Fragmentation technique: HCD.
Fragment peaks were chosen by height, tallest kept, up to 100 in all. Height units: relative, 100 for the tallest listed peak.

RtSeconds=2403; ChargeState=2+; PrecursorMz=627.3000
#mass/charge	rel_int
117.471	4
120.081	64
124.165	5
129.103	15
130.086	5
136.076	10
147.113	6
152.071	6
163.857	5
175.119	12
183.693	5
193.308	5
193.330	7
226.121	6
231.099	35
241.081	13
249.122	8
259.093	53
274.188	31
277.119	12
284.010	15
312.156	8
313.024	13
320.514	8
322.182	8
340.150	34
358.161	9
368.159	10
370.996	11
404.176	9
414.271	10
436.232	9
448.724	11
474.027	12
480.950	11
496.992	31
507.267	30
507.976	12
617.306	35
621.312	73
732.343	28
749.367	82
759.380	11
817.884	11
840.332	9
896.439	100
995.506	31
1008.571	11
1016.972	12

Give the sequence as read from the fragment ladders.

The precursor sits at m/z 627.3000 with charge 2+, so the neutral mass is 1252.585 Da.

y series, C-terminal end first, starting from the mass of water plus a proton (19.018):
y1 175.119: +156.101 = R
y3 436.232: +261.113 = a gap that may be F + N (this step gives no order)
y4 507.267: +71.035 = A
y5 621.312: +114.045 = N
y6 749.367: +128.055 = Q
y7 896.439: +147.072 = F
y8 995.506: +99.067 = V
Beyond the last y ion, up to the whole peptide (MH+): 258.09 = a mass that would fit E + E

Series: b; read from: N-terminus; start: a proton (1.007):
b2 259.093: +258.086 = a mass that would fit E + E
b3 358.161: +99.068 = V

These singly charged ions give only part of the sequence: <gap 258.086>VFQNA<gap 261.113>R.

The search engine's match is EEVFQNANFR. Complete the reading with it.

258.086 Da is EE, whose residues add up to 258.085.
261.113 Da is NF, whose residues add up to 261.111.
Total: 1252.584 Da calculated, 1252.585 Da from the precursor.

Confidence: near certain
Marked peaks: 120.081 -> imm(F), 175.119 -> y1, 231.099 -> a2, 241.081 -> b2-H2O, 259.093 -> b2, 340.150 -> b3-H2O, 358.161 -> b3, 436.232 -> y3, 448.724 -> y7^2, 507.267 -> y4, 621.312 -> y5, 732.343 -> y6-NH3, 749.367 -> y6, 896.439 -> y7, 995.506 -> y8